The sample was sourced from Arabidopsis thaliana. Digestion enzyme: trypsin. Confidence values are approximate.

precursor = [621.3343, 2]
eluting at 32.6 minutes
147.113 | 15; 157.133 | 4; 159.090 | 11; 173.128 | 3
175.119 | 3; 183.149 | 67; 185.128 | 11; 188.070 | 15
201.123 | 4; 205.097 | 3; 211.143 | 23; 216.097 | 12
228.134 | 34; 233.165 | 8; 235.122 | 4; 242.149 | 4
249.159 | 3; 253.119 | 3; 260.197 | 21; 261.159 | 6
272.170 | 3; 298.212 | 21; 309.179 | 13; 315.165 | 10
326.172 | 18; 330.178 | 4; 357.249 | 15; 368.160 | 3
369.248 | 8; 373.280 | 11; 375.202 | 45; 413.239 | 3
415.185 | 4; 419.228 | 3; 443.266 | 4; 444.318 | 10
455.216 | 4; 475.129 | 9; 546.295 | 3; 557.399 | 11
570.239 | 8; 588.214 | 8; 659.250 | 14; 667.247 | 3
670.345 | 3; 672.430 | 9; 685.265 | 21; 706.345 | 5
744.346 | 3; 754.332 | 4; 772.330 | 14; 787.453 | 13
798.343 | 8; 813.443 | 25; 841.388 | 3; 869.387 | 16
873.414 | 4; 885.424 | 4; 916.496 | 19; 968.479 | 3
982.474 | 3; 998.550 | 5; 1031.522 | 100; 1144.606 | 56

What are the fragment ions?
147.113 [y1] | 157.133 [internal IA-CO] | 183.149 [a2] | 185.128 [internal IA] | 211.143 [b2] | 260.197 [y2] | 298.212 [internal IAL] | 326.172 [b3] | 373.280 [y3] | 413.239 [internal DIAL] | 444.318 [y4] | 455.216 [b4] | 475.129 [internal DEDD] | 557.399 [y5] | 570.239 [b5] | 672.430 [y6] | 685.265 [b6] | 787.453 [y7] | 798.343 [b7] | 841.388 [a8] | 869.387 [b8] | 916.496 [y8] | 982.474 [b9] | 1031.522 [y9] | 1144.606 [y10]

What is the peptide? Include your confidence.
1. PLDEDDIALLK: 99%

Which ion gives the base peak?
m/z: 1031.522 | Ion: y9 | Description: the last 9 residues (DEDDIALLK), charge 1+

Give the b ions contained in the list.
b2, b3, b4, b5, b6, b7, b8 and b9.

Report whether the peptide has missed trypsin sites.
No.